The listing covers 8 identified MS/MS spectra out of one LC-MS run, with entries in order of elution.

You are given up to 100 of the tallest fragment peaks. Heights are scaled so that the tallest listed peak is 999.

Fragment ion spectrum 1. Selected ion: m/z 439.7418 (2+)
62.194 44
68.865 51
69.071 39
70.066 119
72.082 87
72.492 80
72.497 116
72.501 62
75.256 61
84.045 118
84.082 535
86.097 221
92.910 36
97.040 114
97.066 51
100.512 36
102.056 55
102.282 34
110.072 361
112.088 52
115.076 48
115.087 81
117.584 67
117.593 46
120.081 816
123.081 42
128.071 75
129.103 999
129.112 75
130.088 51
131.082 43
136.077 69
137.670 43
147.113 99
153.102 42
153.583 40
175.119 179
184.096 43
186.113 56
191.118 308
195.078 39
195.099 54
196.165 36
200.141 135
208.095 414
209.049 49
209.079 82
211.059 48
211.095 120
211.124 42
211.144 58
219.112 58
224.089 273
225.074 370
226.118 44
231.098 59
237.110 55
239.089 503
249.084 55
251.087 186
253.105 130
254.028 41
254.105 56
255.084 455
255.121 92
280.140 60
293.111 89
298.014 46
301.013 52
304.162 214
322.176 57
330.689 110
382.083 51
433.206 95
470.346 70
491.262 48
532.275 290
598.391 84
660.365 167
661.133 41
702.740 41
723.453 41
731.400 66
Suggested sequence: FAKVEER [99%]
Chemical formula: C39H63N11O12 | Bonds covered: 6 of 6
Annotation:
  72.082 imm V
  84.045 imm E-H2O
  84.082 imm K-NH3
  102.056 imm E
  112.088 imm R-NH3
  120.081 imm F
  129.112 imm R
  175.119 y1
  191.118 a2
  219.112 b2
  304.162 y2
  322.176 y5-NH3²⁺
  330.689 y5²⁺
  433.206 y3
  532.275 y4
  660.365 y5
  731.400 y6

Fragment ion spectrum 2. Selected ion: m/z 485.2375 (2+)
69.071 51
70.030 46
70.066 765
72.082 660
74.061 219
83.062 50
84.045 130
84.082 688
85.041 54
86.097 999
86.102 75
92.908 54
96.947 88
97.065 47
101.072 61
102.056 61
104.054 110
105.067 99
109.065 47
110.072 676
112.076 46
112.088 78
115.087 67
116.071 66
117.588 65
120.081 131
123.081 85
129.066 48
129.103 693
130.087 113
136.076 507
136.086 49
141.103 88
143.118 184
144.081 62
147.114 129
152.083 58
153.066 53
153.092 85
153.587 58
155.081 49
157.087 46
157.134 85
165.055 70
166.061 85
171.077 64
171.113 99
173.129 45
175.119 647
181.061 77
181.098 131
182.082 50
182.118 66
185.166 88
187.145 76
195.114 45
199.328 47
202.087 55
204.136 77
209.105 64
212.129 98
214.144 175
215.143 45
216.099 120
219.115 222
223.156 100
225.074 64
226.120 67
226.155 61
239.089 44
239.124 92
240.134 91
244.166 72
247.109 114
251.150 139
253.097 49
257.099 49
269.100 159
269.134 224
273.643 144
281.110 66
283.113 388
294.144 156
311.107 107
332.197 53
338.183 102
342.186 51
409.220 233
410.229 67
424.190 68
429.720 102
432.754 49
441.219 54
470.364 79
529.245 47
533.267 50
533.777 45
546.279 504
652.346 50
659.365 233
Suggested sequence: M[+15.9949]YIHAYR [99%]
Chemical formula: C44H64N12O11S | Bonds covered: 5 of 6
Annotation:
  86.097 imm L/I
  104.054 imm M
  110.072 imm H
  112.088 imm R-NH3
  136.076 imm Y
  175.119 y1
  247.109 b2-CH4SO
  273.643 y4²⁺
  283.113 a2
  311.107 b2
  338.183 y2
  409.220 y3
  424.190 b3
  546.279 y4
  659.365 y5

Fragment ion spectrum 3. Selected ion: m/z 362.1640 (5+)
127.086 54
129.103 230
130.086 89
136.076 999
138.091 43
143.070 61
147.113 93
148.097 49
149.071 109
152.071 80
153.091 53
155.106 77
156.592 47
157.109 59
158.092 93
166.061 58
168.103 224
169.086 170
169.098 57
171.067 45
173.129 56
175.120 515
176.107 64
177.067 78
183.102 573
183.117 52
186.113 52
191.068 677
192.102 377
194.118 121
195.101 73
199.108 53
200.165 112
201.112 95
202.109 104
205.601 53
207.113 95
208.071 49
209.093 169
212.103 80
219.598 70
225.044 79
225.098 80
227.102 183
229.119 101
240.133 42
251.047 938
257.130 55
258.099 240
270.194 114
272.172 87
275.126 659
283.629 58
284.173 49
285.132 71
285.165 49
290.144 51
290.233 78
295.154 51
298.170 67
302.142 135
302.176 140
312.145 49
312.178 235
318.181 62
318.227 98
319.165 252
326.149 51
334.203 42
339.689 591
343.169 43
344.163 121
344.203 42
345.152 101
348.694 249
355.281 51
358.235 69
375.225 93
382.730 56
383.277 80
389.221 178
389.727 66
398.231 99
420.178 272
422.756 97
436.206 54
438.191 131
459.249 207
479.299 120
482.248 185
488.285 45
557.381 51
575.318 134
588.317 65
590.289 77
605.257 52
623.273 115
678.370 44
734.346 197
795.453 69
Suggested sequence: HHYAGGPESHGSMFHR [99%]
Chemical formula: C78H107N27O22S | Bonds covered: 10 of 15
Annotation:
  136.076 imm Y
  156.592 y2²⁺
  157.109 y1-H2O
  158.092 y1-NH3
  175.120 y1
  212.103 GGP internal
  219.598 b3²⁺
  275.126 b2
  283.629 b5²⁺
  295.154 y2-NH3
  312.178 y2
  420.178 b3-H2O
  436.206 y7²⁺
  438.191 b3
  459.249 y3
  590.289 y4
  605.257 b6-H2O
  623.273 b6
  734.346 y6

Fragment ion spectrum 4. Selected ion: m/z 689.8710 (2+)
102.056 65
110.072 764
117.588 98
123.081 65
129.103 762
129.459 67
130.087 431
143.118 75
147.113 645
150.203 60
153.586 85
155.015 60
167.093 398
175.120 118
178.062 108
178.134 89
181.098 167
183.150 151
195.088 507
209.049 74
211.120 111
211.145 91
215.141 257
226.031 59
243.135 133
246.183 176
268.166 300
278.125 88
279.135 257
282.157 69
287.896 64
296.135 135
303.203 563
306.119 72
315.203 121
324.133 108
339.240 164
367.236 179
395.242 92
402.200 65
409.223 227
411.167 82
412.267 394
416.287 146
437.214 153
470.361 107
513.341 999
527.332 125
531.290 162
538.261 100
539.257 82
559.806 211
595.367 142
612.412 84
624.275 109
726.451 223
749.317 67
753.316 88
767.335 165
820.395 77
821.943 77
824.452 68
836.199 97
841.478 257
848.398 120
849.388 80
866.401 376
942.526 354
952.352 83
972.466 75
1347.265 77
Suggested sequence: IEGHTDNVPIGVK [99%]
Chemical formula: C60H99N17O20 | Bonds covered: 10 of 12
Annotation:
  102.056 imm E
  110.072 imm H
  129.103 y1-H2O
  130.087 y1-NH3
  147.113 y1
  167.093 GH-CO internal
  183.150 PI-CO internal
  195.088 GH internal
  211.145 PI internal
  215.141 a2
  243.135 b2
  246.183 y2
  268.166 PIG internal
  278.125 GHT-H2O internal
  296.135 GHT internal
  303.203 y3
  306.119 EGH-H2O internal
  324.133 EGH internal
  367.236 VPIG internal
  409.223 a4
  416.287 y4
  437.214 b4
  513.341 y5
  531.290 y10-H2O²⁺
  538.261 b5
  559.806 y11-H2O²⁺
  612.412 y6
  726.451 y7
  749.317 b7-H2O
  767.335 b7
  824.452 y8-NH3
  841.478 y8
  848.398 b8-H2O
  866.401 b8
  942.526 y9

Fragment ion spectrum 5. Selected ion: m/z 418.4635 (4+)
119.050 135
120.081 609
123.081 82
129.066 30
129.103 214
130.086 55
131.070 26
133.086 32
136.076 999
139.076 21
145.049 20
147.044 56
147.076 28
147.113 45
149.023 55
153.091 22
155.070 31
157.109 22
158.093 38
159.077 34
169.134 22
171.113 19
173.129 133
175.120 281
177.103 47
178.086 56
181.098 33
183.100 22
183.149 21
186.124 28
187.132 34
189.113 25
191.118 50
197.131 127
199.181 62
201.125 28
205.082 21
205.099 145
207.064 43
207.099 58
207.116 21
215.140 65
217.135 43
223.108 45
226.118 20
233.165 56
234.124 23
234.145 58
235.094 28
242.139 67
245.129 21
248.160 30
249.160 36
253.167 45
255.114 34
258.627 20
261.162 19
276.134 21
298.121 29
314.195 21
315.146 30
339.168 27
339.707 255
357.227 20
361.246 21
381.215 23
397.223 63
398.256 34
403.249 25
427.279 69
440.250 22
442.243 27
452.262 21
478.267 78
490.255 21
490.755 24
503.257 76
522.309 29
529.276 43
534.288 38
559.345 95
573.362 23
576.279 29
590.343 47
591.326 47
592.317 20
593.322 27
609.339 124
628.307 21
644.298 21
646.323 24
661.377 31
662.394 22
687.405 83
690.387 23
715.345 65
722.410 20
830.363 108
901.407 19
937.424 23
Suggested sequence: YSIRGDADDAYIRR [90%]
Chemical formula: C71H111N23O24 | Bonds covered: 6 of 13
Annotation:
  136.076 imm Y
  157.109 y1-H2O
  158.093 y1-NH3
  175.120 y1
  223.108 a2
  314.195 y2-NH3
  339.707 y5²⁺
  357.227 SIR internal
  397.223 y6²⁺
  427.279 y3-NH3
  442.243 IRGD internal
  490.255 y8²⁺
  490.755 y8²⁺ isotope
  503.257 y13³⁺
  576.279 y10²⁺
  590.343 y4-NH3
  661.377 y5-NH3

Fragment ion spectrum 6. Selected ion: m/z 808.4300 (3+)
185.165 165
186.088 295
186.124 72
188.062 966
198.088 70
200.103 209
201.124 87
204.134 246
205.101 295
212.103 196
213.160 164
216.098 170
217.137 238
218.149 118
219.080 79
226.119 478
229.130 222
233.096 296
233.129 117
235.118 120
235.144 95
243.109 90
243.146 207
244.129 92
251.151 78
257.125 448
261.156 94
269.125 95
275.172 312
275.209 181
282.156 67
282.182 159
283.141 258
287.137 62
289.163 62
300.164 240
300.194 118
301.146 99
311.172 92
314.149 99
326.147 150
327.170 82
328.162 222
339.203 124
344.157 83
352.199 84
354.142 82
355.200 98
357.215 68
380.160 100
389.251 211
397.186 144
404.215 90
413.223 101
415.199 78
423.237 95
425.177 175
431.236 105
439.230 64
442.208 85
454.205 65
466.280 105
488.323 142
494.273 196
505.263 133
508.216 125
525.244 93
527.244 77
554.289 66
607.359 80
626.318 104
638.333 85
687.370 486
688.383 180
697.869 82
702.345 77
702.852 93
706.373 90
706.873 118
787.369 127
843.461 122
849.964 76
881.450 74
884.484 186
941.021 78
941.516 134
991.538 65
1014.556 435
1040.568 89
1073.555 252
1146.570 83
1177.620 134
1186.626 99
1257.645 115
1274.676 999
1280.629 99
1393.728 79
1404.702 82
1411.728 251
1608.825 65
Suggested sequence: AGAGANTIAATIHPYPTQAEVNKK [99%]
Chemical formula: C106H171N31O34 | Bonds covered: 13 of 23
Annotation:
  186.088 GAG internal
  200.103 b3
  226.119 AAT-H2O internal
  229.130 a4
  243.109 GAN internal
  244.129 AAT internal
  257.125 b4
  269.125 ANT-H2O internal
  275.209 y2
  287.137 ANT internal
  314.149 AGAN internal
  328.162 b5
  344.157 GANT internal
  352.199 TIH internal
  357.215 TIAA internal
  389.251 y3
  423.237 ATIH internal
  425.177 b6-NH3
  442.208 b6
  488.323 y4
  525.244 b7-H2O
  527.244 PTQAE internal
  626.318 PTQAEV internal
  638.333 b8-H2O
  697.869 y12-NH3²⁺
  706.373 y12²⁺
  706.873 y12²⁺ isotope
  881.450 b11-H2O
  884.484 y16²⁺
  941.021 y17²⁺
  941.516 y17²⁺ isotope
  991.538 y18²⁺
  1014.556 y9
  1177.620 y10
  1257.645 y11-NH3
  1274.676 y11
  1393.728 y12-H2O
  1411.728 y12
  1608.825 y14-NH3
Likely co-fragmented peptide: LVSMITEGVPEKDAK, charge 2, m/z 808.93; its peaks: b2 213.160, y2 218.149, b3 300.194, b4 431.236, y6 687.370, y8 843.461, y10 1073.555, y11 1186.626, y13 1404.702

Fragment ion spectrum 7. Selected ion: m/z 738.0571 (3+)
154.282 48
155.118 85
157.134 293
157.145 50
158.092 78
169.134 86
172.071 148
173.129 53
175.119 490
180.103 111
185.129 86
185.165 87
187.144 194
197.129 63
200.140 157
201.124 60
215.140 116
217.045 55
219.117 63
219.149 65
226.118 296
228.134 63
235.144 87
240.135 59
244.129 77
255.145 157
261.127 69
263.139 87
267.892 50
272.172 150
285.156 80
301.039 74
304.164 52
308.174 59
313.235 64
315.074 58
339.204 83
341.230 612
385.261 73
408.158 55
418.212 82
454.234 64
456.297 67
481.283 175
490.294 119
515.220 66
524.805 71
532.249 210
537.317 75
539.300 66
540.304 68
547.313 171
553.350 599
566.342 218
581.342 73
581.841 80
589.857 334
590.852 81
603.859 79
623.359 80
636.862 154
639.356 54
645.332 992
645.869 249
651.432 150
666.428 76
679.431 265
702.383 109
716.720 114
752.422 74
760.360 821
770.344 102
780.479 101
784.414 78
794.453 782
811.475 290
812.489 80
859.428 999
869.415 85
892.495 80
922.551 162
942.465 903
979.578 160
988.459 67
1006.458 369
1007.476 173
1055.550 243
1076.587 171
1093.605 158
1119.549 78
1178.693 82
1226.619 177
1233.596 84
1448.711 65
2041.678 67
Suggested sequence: ALRPQIDKGNIM[+15.9949]VDLNNER [99%]
Chemical formula: C92H158N30O31S | Bonds covered: 16 of 18
Annotation:
  157.134 a2
  158.092 y1-NH3
  172.071 GN internal
  175.119 y1
  185.129 b2
  200.140 NI-CO internal
  226.118 PQ internal
  228.134 NI internal
  244.129 DK internal
  261.127 IM[+15.9949] internal
  285.156 GNI internal
  304.164 y2
  313.235 a3
  339.204 PQI internal
  341.230 b3
  418.212 y3
  454.234 PQID internal
  481.283 b9-H2O²⁺
  490.294 b9²⁺
  515.220 y4-NH3
  532.249 y4
  547.313 b10²⁺
  566.342 b5
  603.859 b11²⁺
  645.332 y5
  651.432 a6
  679.431 b6
  716.720 p-CH4SO³⁺
  760.360 y6
  784.414 b14²⁺
  794.453 b7
  859.428 y7
  922.551 b8
  942.465 y8-CH4SO
  979.578 b9
  988.459 y8-H2O
  1006.458 y8
  1055.550 y9-CH4SO
  1076.587 b10-NH3
  1093.605 b10
  1119.549 y9
  1226.619 y11-CH4SO
  1233.596 y10

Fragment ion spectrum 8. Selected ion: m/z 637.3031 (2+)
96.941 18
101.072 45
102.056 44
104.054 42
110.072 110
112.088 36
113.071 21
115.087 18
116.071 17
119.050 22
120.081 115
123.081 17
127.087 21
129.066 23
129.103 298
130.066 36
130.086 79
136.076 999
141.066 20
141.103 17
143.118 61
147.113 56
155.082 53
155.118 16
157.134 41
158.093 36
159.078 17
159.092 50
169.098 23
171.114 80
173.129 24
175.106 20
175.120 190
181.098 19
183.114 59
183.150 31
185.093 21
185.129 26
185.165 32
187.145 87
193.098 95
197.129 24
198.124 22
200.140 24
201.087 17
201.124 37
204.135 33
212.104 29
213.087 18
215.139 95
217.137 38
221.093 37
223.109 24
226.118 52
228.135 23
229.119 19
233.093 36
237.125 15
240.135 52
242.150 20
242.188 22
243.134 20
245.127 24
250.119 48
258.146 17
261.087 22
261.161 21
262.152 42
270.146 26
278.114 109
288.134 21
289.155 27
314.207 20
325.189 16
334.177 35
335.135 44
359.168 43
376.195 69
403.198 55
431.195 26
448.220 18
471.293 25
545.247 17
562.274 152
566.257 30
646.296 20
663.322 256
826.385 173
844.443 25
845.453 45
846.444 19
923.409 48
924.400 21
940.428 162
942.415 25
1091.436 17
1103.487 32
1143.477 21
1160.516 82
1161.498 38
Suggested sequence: LGYNYTWNSR [99%]
Chemical formula: C58H80N16O17 | Bonds covered: 9 of 9
Annotation:
  112.088 imm R-NH3
  136.076 imm Y
  143.118 a2
  158.093 y1-NH3
  159.092 imm W
  171.114 b2
  175.120 y1
  193.098 GY-CO internal
  221.093 GY internal
  245.127 y2-NH3
  250.119 YN-CO internal
  262.152 y2
  278.114 YN internal
  288.134 TW internal
  334.177 b3
  335.135 GYN internal
  359.168 y3-NH3
  376.195 y3
  431.195 b4-NH3
  448.220 b4
  545.247 y4-NH3
  562.274 y4
  646.296 y5-NH3
  663.322 y5
  826.385 y6
  923.409 y7-NH3
  940.428 y7
  1103.487 y8
  1143.477 y9-NH3
  1160.516 y9

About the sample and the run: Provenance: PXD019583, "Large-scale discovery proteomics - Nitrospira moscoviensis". The sample is from Nitrospira moscoviensis. Experimental condition: strain: M-1; genome: NZ_CP011801.1; material: cells; medium: NOB mineral salts medium with nitrite; setting: membrane bioreactor, steady state; extract: membrane protein fraction (DDM solubilised). Proteolytic enzyme: trypsin. The instrument used was Q Exactive.